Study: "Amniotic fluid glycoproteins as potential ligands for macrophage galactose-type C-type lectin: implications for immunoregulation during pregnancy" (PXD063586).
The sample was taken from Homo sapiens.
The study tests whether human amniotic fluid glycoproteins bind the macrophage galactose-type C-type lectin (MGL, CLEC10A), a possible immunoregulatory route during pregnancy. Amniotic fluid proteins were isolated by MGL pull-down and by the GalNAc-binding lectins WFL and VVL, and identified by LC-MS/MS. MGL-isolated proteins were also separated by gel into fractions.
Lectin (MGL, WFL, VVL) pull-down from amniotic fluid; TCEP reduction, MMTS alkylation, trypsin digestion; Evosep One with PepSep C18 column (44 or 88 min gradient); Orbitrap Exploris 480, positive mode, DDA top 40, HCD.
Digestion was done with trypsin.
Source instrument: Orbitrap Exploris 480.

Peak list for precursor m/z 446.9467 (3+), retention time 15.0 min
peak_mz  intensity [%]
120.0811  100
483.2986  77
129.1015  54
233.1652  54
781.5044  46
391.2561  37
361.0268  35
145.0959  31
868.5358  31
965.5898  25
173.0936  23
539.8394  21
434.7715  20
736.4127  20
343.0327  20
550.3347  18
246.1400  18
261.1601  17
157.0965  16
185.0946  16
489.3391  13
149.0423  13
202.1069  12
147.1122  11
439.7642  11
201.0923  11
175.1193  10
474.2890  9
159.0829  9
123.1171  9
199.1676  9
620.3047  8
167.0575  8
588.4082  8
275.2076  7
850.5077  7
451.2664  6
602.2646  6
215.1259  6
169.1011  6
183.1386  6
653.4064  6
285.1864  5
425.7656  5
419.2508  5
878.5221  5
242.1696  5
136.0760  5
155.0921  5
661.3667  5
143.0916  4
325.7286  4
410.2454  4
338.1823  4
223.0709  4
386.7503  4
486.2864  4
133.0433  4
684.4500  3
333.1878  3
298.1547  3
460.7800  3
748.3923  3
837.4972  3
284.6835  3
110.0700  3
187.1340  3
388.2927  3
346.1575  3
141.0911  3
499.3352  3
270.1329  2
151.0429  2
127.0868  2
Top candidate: FIIPSPK[Carbamidomethyl]RPVK, strong, 90%
Modified residues: carbamidomethylation on K7
Molecular formula: C64H107N17O14
Precursor error: -0.1 ppm
Backbone bonds with an ion: 7 of 10
Protein match: Apolipoprotein B-100 (APOB, P04114)
Residues: 924-934
Protein's organism: Homo sapiens
Neutral mass: 1337.818 Da
Fragment matches:
120.08	imm(F)
483.30	y8^2+
129.10	y1-18
233.17	a2
781.50	y6
391.26	y6^2+
868.54	y7
965.59	y8
539.84	y9^2+
434.77	y7^2+
261.16	b2
147.11	y1
474.29	y8-18^2+
425.77	y7-18^2+
684.45	y5
499.34	y4